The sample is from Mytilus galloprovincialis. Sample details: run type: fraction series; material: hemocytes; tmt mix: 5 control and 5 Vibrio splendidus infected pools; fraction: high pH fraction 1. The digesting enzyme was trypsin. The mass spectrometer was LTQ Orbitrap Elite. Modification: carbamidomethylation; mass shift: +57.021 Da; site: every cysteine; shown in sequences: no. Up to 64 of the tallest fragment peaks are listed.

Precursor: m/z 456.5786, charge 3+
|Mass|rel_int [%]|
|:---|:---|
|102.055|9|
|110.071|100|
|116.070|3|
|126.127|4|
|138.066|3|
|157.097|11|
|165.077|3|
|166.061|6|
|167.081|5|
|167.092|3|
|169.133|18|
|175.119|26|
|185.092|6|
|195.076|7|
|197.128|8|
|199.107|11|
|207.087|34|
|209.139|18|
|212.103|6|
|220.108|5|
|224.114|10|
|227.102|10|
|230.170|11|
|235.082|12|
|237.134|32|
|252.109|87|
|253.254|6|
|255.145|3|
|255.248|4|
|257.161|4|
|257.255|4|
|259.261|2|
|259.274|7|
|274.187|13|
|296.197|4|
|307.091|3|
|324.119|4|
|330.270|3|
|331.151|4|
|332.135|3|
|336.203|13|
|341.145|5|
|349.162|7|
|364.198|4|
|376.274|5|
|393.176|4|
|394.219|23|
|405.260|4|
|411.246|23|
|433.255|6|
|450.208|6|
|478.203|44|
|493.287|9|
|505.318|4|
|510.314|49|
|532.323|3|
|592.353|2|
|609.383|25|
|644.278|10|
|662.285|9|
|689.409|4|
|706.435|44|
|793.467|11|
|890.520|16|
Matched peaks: y1 +R 175.12; y2 +V 274.19; y3 +H 411.25; y4 +V 510.31; y5 +V 609.38; y6 +P 706.44; y7 +S 793.47; y8 +P 890.52; b2 +HN 252.11; b3 +P 349.16; b4 +E 478.20; b6 +PS 662.29; y2-NH3 257.16; y3-NH3 394.22; y4-NH3 493.29; y5-NH3 592.35; y6-NH3 689.41; b2-NH3 235.08; b3-H2O 331.15; b3-NH3 332.14; b6-H2O 644.28; a2 224.11; a4 450.21; internal-PS-CO 157.10; internal-PS-H2O 167.08; internal-PV-CO 169.13; internal-PS 185.09; internal-PV 197.13; internal-PE-CO 199.11; internal-VH-CO 209.14; internal-NP 212.10; internal-PE 227.10; internal-VH 237.13; internal-PVV 296.20; internal-VVH 336.20; internal-NPE 341.15; internal-PVVH 433.26; internal-PVVHV 532.32; immonium E 102.06; immonium H 110.07
ID: HNPEPSPVVHVR (very strong)
Monoisotopic mass: 1366.7106 Da | Precursor mass error: +2.5 ppm | Intensity explained: 84% | Cleavages seen: 10 of 11